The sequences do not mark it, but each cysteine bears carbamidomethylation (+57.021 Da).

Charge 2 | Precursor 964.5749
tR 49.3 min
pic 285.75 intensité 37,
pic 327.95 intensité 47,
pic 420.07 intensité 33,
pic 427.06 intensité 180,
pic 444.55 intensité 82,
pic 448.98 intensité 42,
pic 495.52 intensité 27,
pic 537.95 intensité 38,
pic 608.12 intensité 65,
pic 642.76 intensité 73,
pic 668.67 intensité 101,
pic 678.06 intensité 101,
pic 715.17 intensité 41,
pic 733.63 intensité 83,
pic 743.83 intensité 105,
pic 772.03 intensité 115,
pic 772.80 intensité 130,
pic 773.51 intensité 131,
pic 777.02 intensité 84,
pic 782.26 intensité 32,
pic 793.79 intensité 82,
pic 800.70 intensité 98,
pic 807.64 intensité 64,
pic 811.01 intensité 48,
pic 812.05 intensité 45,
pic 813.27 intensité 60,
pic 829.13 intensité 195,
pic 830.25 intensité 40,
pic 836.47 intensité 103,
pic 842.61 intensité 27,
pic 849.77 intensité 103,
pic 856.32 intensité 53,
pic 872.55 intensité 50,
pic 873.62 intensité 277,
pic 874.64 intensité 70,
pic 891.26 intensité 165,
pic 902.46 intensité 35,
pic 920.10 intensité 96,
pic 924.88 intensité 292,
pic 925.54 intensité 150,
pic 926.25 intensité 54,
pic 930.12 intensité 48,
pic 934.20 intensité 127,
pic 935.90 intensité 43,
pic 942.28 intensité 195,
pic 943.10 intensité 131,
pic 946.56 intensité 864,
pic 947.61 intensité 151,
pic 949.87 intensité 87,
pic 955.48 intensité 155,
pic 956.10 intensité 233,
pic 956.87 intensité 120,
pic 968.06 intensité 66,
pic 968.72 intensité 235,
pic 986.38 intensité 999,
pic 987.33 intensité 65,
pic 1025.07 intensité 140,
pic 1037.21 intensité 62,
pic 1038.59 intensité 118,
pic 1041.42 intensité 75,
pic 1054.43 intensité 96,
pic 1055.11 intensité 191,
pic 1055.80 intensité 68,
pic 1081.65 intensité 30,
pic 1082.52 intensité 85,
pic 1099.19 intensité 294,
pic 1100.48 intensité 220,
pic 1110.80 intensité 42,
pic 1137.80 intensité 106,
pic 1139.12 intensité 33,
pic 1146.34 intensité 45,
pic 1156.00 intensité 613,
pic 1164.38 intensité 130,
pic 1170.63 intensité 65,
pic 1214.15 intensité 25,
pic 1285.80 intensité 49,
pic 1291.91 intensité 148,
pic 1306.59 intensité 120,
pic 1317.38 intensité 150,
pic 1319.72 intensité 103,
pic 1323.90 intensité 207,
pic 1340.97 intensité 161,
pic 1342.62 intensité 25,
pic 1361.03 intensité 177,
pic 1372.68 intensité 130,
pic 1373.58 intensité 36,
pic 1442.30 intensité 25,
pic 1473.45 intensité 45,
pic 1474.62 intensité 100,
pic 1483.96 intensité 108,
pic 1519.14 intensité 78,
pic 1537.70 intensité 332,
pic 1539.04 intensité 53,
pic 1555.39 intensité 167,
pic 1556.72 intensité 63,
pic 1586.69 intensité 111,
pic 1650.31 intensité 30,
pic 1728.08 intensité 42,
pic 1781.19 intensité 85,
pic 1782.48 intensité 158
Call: LNNLTSDAILTGQTLLLK
Conf.: 90%
Modified residues: none; Molecular formula: C85H150N22O28; Calculated monoisotopic mass: 1927.0990 Da; Precursor mass error: +18.8 ppm; Cleavages seen: 8 of 17; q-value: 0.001; From protein: Peptidoglycan hydrolase (C8U37_109147, A0A2T5IKN3); Location: 681-698; Species: Trichococcus patagoniensis; Measured neutral mass: 1927.135 Da; Residues the ladder does not order: L1-N3, S6-D7, L10-T11, Q13-K18
Peak identities: 715.17 is y6; 772.03 is y7 +G; 986.38 is y9 +LT; 1170.63 is y11 +AI; 1372.68 is y13 +SD; 1473.45 is y14 +T; 1586.69 is y15 +L; 793.79 is y15(2+); 829.13 is b8; 942.28 is b9 +I; 856.32 is y8-NH3; 1081.65 is y10-H2O; 1082.52 is y10-NH3; 537.95 is b5-H2O; 811.01 is b8-H2O; 1037.21 is b10-H2O; 1537.70 is b15-H2O; 427.06 is a4; 955.48 is precursor-H2O(2+); 830.25 is b8 13C; 943.10 is b9 13C; 987.33 is y9 13C; 1373.58 is y13 13C

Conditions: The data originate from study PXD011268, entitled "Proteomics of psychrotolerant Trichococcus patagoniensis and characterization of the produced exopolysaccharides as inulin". Derived from Trichococcus patagoniensis. Sample details: strain: DSM 18806T; material: cells; treatment: growth at 0 °C; extract: French press lysate, in-gel tryptic digest; fraction: gel slice b. Proteolysis: trypsin. The fragmentation method was CID, and the measurements were made on LTQ Orbitrap. MS2 resolution: low (0.5 m/z tolerance).